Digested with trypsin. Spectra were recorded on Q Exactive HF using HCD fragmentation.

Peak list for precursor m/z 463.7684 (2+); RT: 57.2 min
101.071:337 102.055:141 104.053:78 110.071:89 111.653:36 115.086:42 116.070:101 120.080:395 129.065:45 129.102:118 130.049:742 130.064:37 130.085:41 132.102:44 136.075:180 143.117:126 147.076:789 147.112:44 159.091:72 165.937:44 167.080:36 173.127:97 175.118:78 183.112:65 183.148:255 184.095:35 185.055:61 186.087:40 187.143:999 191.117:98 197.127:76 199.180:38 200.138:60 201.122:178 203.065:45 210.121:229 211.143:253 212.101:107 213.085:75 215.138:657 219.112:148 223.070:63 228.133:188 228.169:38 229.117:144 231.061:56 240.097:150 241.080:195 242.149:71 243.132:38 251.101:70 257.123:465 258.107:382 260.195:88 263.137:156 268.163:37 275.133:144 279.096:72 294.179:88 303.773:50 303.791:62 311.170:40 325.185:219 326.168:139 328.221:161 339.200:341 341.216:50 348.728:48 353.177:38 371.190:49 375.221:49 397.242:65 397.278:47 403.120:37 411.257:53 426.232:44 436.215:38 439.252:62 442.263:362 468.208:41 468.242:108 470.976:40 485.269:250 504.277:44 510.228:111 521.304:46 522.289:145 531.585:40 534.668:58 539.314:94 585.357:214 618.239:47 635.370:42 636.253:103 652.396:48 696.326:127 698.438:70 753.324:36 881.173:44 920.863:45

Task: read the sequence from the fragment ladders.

A precursor at m/z 463.7684 with charge 2+ means a neutral mass of 925.522 Da.

With water plus a proton (19.018) as the starting point, the y ladder from the C-terminus reads:
y1 147.076: +128.058 = Q
y2 275.133: +128.057 = Q
y4 485.269: +210.136 = tentatively L/I + P, order unknown
Delta mass, final y ion to intact peptide (MH+): 441.26 = a stretch of undetermined residues

The b ladder begins at 1.007 (a proton) and is read from the N-terminus:
b2 215.138: +214.131 = tentatively L/I + T, order unknown
b3 328.221: +113.083 = L/I
b4 442.263: +114.042 = N
b5 539.314: +97.051 = P
b6 652.396: +113.082 = L/I
From the last b ion up to MH+ less water: 256.12 = tentatively Q + Q

These singly charged ions give only part of the sequence: <214.131>LNPLQQ. L stands for leucine or isoleucine, which have the same mass.

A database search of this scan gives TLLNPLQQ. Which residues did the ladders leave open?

TL accounts for the 214.131 gap (calc. 214.132).
The whole peptide comes to 925.523 Da, against 925.522 measured.

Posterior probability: 99%
Marked peaks: 101.07 [Q immonium]; 129.07 [y1-H2O]; 130.05 [y1-NH3]; 147.08 [y1]; 187.14 [a2]; 197.13 [b2-H2O]; 215.14 [b2]; 257.12 [y2-H2O]; 258.11 [y2-NH3]; 275.13 [y2]; 325.19 [internal LNP]; 328.22 [b3]; 339.20 [internal PLQ]; 341.22 [internal LLN]; 371.19 [y3-NH3]; 442.26 [b4]; 468.24 [y4-NH3]; 485.27 [y4]; 521.30 [b5-H2O]; 522.29 [b5-NH3]; 539.31 [b5]; 635.37 [b6-NH3]; 652.40 [b6]